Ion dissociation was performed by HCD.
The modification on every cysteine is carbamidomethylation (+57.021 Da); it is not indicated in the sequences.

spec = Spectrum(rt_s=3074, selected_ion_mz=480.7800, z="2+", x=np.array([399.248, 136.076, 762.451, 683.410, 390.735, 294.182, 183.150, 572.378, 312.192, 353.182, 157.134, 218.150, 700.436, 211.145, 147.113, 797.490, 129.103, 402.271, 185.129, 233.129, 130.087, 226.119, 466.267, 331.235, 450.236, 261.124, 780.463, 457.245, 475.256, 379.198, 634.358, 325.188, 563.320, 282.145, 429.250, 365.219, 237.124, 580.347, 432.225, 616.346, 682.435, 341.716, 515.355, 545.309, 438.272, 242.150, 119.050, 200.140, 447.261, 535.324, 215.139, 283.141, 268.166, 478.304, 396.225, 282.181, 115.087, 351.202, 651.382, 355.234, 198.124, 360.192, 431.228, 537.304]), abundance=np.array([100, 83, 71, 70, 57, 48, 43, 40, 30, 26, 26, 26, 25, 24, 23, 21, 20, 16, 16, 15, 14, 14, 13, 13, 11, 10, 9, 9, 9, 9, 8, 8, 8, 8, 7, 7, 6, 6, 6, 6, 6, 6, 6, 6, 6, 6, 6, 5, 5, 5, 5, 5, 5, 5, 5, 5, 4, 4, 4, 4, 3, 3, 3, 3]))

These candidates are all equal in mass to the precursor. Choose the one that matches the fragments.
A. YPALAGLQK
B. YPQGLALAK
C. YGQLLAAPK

B. Matched ions (b and y): 5 for A, 10 for B and 3 for C.

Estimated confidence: almost certain
Assigned peaks: y1+ 147.113; y2+ 218.150; y3+ 331.235; y4+ 402.271; y5+ 515.355; y6+ 572.378; y7+ 700.436; y8+ 797.490; y8++ 399.248; b2+ 261.124; y1-H2O+ 129.103; y1-NH3+ 130.087; y2-H2O+ 200.140; y7-NH3+ 683.410; y8-NH3+ 780.463; y8-NH3++ 390.735; a2+ 233.129; int LA-CO 157.134; int LA 185.129; int PQ-CO 198.124; int PQ 226.119; int GLA 242.150; int PQG 283.141; int GLAL 355.234; int PQGL 396.225; int PQGLAL 580.347; Y immonium 136.076